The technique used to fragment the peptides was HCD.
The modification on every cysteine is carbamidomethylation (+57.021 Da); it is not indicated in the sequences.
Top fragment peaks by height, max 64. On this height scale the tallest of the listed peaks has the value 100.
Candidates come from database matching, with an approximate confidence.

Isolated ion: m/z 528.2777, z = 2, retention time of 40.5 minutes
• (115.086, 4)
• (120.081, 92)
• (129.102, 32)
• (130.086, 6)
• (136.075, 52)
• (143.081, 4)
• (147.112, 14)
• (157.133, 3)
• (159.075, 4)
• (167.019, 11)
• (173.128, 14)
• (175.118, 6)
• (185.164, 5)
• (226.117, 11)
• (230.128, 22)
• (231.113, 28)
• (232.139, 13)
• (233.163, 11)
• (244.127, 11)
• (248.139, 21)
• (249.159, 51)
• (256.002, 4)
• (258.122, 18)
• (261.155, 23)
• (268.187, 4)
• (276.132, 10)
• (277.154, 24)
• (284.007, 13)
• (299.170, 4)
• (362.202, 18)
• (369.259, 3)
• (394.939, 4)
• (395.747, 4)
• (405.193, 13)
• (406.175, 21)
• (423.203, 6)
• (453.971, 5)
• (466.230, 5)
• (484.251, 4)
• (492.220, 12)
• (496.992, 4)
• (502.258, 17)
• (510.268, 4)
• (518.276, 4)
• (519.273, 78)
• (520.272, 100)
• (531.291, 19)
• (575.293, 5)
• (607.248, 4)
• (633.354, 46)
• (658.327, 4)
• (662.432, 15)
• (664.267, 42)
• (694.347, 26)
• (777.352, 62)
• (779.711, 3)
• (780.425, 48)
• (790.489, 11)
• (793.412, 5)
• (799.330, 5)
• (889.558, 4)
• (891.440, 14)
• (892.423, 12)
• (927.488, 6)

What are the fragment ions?
120.081 F immonium | 129.102 y1-H2O | 130.086 y1-NH3 | 147.112 y1 | 159.075 int GT | 244.127 y2-NH3 | 248.139 a2 | 258.122 b2-H2O | 261.155 y2 | 276.132 b2 | 362.202 y3 | 405.193 b3-H2O | 406.175 b3-NH3 | 423.203 b3 | 502.258 y5-H2O | 518.276 b4-H2O | 519.273 p-H2O++ | 520.272 y5 | 575.293 b5-H2O | 633.354 y6 | 694.347 b6 | 780.425 y7 | 891.440 b8-H2O | 892.423 b8-NH3 | 927.488 y8

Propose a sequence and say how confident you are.
QFFLGTTNK (confident)

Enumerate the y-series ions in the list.
y1, y2, y3, y5, y6, y7 and y8.

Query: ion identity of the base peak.
m/z: 520.272 | Ion: y5 | Description: the last 5 residues (GTTNK), charge 1+

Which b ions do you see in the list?
b2, b3 and b6.